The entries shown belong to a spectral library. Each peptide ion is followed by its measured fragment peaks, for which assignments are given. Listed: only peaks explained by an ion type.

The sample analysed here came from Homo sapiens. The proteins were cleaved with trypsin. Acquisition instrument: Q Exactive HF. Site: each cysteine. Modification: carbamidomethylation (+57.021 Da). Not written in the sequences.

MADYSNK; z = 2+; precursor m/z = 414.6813
129.102 <100> (y1-H2O+),
104.053 <62> (immonium M),
175.090 <38> (a2+),
147.113 <28> (y1+),
697.316 <28> (y6+),
130.086 <22> (y1-NH3+),
626.277 <21> (y5+),
511.252 <21> (y4+),
136.076 <20> (immonium Y),
261.156 <19> (y2+),
348.187 <18> (y3+),
203.085 <10> (b2+),
244.129 <8> (y2-NH3+),
350.134 <5> (internal-ADY),
331.160 <3> (y3-NH3+)
ID confidence: 99%

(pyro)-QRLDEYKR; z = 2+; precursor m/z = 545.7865
175.119 <100> (y1+),
537.274 <66> (p-NH3++),
916.451 <46> (b7+),
496.248 <39> (b4+),
595.318 <38> (y4+),
268.140 <25> (b2+),
466.276 <22> (y3+),
625.297 <20> (b5+),
823.433 <18> (y6+),
788.368 <15> (b6+),
136.076 <11> (immonium Y),
536.776 <8> (p-H2O++),
710.344 <8> (y5+),
760.361 <7> (a6+),
112.087 <6> (immonium R-NH3),
158.092 <6> (y1-NH3+),
251.115 <5> (b2-NH3+),
157.110 <4> (y1-H2O+)
ID confidence: 99%